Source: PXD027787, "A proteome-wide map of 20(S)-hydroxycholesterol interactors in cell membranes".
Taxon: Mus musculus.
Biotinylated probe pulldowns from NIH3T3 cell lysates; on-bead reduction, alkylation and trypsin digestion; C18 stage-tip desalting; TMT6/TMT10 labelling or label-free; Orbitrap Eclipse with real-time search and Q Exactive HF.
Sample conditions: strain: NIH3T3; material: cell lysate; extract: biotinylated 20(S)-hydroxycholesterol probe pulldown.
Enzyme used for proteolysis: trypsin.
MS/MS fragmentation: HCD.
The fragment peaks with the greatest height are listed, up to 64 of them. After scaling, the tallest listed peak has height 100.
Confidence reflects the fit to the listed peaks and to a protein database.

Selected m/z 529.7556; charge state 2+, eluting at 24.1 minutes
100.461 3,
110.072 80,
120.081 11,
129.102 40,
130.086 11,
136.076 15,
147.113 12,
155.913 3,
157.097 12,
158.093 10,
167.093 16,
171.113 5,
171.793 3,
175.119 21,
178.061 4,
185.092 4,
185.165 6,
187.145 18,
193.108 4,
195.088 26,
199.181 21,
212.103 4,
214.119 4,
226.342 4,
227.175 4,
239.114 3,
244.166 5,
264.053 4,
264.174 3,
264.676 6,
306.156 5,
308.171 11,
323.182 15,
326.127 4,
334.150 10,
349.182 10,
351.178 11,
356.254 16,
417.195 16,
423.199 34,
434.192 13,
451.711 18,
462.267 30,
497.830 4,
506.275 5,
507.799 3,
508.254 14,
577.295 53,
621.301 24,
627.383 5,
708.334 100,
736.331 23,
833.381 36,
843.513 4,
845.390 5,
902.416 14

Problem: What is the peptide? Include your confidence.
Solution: [Carbamyl]-LGHMDLSSR (confidence 0.85); or none of these (confidence 0.15)

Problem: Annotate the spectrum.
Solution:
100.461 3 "n/a",
110.072 80 "imm. H",
120.081 11 "n/a",
129.102 40 "a1",
130.086 11 "n/a",
136.076 15 "n/a",
147.113 12 "n/a",
155.913 3 "n/a",
157.097 12 "b1",
158.093 10 "y1-NH3",
167.093 16 "GH-CO internal",
171.113 5 "n/a",
171.793 3 "n/a",
175.119 21 "y1",
178.061 4 "n/a",
185.092 4 "n/a",
185.165 6 "n/a",
187.145 18 "n/a",
193.108 4 "n/a",
195.088 26 "GH internal",
199.181 21 "n/a",
212.103 4 "n/a",
214.119 4 "b2",
226.342 4 "n/a",
227.175 4 "n/a",
239.114 3 "n/a",
244.166 5 "n/a",
264.053 4 "n/a",
264.174 3 "n/a",
264.676 6 "n/a",
306.156 5 "n/a",
308.171 11 "n/a",
323.182 15 "a3",
326.127 4 "GHM internal",
334.150 10 "n/a",
349.182 10 "y3",
351.178 11 "b3",
356.254 16 "n/a",
417.195 16 "n/a",
423.199 34 "y7 2+",
434.192 13 "n/a",
451.711 18 "y8 2+",
462.267 30 "y4",
497.830 4 "n/a",
506.275 5 "n/a",
507.799 3 "n/a",
508.254 14 "n/a",
577.295 53 "y5",
621.301 24 "n/a",
627.383 5 "n/a",
708.334 100 "y6",
736.331 23 "n/a",
833.381 36 "n/a",
843.513 4 "n/a",
845.390 5 "y7",
902.416 14 "y8"

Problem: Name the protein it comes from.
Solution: Leucyl-cystinyl aminopeptidase (Lnpep, Q8C129), residues 782 to 790.